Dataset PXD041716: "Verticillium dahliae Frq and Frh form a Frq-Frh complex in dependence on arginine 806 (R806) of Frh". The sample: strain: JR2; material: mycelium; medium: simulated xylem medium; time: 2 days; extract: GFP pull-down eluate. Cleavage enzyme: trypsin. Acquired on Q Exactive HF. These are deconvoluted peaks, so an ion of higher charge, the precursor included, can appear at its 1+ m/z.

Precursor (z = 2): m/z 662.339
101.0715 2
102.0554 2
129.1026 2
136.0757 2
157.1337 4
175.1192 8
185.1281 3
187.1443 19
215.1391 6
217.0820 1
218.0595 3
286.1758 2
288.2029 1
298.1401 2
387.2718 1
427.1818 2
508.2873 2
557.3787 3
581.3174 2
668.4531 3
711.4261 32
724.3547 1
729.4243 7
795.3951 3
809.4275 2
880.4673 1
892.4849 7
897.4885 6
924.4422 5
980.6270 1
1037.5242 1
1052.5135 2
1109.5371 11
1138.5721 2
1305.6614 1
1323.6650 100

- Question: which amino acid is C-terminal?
  R, that is, arginine.

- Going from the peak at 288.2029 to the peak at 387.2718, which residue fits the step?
  The separation is 99.0689, consistent with valine (V) at residue mass 99.0684.

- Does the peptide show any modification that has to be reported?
  Yes. Modification entry: carbamidomethylation on C4.

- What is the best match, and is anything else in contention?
    TLGC(+57.02)YGDAVVLR (0.99)

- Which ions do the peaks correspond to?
  m/z 1323.6650: precursor
m/z 187.1443: a2
m/z 1109.5371: y10
m/z 175.1192: y1
m/z 729.4243: y7
m/z 892.4849: y8
m/z 215.1391: b2
m/z 557.3787: y5
m/z 136.0757: Y immonium
m/z 1052.5135: y9
m/z 288.2029: y2
m/z 387.2718: y3

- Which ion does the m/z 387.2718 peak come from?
  m/z 387.2718 is identified as y3, representing the last 3 residues (VLR), charge 1+.

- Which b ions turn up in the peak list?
  b2.

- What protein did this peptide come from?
  Pyrimidine-specific carbamoyl phosphate synthase-aspartate carbamoyl transferase (BJF96_g2383, A0AA44WM57), residues 2018 to 2029 (not unique: other genes encoding it, 1).